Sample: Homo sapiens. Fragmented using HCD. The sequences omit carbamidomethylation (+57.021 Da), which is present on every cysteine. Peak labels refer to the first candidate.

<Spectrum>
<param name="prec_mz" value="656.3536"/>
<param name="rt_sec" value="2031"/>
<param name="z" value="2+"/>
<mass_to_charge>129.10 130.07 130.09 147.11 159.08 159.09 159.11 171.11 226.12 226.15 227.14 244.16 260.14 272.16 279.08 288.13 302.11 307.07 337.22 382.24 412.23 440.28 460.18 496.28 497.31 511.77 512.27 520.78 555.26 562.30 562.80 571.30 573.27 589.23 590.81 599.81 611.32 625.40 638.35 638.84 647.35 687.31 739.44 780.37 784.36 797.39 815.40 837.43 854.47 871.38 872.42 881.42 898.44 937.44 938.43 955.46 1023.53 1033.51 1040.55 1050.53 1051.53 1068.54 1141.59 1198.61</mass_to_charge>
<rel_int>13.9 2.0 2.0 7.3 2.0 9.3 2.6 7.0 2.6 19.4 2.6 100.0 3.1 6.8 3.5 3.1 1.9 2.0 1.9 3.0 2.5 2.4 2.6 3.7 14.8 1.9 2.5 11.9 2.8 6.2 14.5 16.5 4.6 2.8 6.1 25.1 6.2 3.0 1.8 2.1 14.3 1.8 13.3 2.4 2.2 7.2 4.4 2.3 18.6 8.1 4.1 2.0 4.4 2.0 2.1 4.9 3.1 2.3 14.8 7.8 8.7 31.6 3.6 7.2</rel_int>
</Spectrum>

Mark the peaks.
244.16 -> y2+, 1068.54 -> b10+, 599.81 -> y11++, 226.15 -> y2-H2O+, 854.47 -> y8+, 571.30 -> y10++, 1040.55 -> y9+, 497.31 -> y5+, 647.35 -> precursor-H2O++, 129.10 -> y1-H2O+, 739.44 -> y7+, 520.78 -> y9++, 159.09 -> immonium W, 1051.53 -> b10-H2O+ M+1, 1050.53 -> b10-H2O+, 147.11 -> y1+, 1198.61 -> y11+, 797.39 -> b7-H2O+, 171.11 -> b2+, 272.16 -> b3+, 562.30 -> y10-H2O++, 590.81 -> y11-H2O++, 573.27 -> b5+, 815.40 -> b7+, 872.42 -> b8+, 1141.59 -> y10+, 288.13 -> internal-TW, 260.14 -> internal-TW-CO, 1023.53 -> y9-NH3+, 625.40 -> y6+, 382.24 -> internal-KGPV, 555.26 -> b5-H2O+, 460.18 -> internal-GTWD, 227.14 -> y2-NH3+, 512.27 -> y9-NH3++, 440.28 -> y4+, 130.09 -> y1-NH3+, 159.08 -> internal-GT, 511.77 -> y9-H2O++, 302.11 -> internal-WD, 687.31 -> b6+

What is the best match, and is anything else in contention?
IGTWDNKGPVPK (prob. 99%)

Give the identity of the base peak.
The annotation at m/z 244.16 is y2+, which stands for the last 2 residues (PK), charge 1+.

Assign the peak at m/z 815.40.
That's b7+ at m/z 815.40, in other words the first 7 residues (IGTWDNK), charge 1+.